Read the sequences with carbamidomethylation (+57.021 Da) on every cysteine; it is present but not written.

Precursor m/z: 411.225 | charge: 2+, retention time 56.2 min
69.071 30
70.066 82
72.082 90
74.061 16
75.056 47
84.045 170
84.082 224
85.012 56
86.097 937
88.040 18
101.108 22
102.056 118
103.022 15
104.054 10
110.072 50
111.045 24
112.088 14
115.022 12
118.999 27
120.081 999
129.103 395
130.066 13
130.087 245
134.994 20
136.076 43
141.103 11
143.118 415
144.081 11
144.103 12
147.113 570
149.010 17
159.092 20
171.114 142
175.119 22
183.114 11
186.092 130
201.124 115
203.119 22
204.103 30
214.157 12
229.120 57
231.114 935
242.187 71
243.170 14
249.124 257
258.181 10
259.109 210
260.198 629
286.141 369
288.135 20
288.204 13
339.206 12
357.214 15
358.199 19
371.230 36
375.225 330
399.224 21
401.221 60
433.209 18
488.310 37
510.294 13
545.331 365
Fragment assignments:
mz,ion
84.045,E-18 immonium
84.082,K-17 immonium
86.097,L/I immonium
88.040,D immonium
101.108,K immonium
102.056,a1
120.081,F immonium
129.103,y1-18
130.087,y1-17
143.118,internal GI-28
147.113,y1
171.114,internal GI
201.124,internal ID-28
229.120,internal ID
242.187,y2-18
243.170,y2-17
249.124,a2
259.109,b2-18
260.198,y2
286.141,internal GID
357.214,y3-18
358.199,y3-17
375.225,y3
399.224,internal GIDL
433.209,internal FGID
488.310,y4
545.331,y5
Likeliest peptide: EFGIDLK
Assignment confidence: near certain, 98%
Mods: none; Protein: Chaperone protein DnaK (hsp70, Q1Q6N6); Species: Kuenenia stuttgartiensis; Stretches of unproven order: E1-F2

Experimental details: Species listed for the study: Candidatus Kuenenia stuttgartensis and Candidatus Brocadia sapporoensis. The sample was digested using trypsin. Note that the data were acquired on Q Exactive with HCD fragmentation.